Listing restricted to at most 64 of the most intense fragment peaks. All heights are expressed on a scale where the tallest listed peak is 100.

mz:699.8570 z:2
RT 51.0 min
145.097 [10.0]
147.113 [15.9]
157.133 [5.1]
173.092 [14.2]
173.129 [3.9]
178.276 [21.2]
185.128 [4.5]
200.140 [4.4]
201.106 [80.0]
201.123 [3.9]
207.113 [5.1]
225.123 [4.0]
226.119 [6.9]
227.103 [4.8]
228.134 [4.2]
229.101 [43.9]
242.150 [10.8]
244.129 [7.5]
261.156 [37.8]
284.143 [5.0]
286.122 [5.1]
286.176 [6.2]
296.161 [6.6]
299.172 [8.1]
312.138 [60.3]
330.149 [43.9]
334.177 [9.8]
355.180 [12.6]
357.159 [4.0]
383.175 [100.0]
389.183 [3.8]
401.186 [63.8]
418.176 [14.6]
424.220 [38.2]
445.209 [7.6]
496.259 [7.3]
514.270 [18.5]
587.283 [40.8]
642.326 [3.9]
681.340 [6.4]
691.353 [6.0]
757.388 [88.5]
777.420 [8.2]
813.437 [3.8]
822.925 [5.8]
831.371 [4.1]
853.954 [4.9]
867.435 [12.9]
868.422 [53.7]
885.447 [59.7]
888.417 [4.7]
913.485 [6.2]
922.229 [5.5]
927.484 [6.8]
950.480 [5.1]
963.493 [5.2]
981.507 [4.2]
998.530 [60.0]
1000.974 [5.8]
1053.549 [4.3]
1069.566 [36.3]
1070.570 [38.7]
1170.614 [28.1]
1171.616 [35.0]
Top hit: MPTVGTEERPPGK - good, 90%
PTMs: none
Molecular formula: C59H99N17O20S
Calculated mass: 1397.6973 Da
Share of listed intensity explained: 34%
Source protein: Mediator of RNA polymerase II transcription subunit 13-like (Med13l, Q6JPI3)
Location: 829-841
Protein's organism: Mus musculus
Neutral mass: 1397.699 Da
Annotation:
147.113 y1
201.106 a2
229.101 b2
312.138 b3-H2O
330.149 b3
587.283 b6
1069.566 y10
1070.570 y10 13C
1170.614 y11
1171.616 y11 13C

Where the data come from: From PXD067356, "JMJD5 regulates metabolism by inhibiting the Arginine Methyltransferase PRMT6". Species listed for the study: Homo sapiens and Mus musculus. PAC digest on HILIC beads (KingFisher) with trypsin; nanoLC on 25 cm Aurora C18 column, 70 min gradient; Orbitrap Fusion Lumos, DIA mode (45 windows). The sample was digested using trypsin. The instrument in this experiment was Orbitrap Fusion Lumos; ions were fragmented by HCD.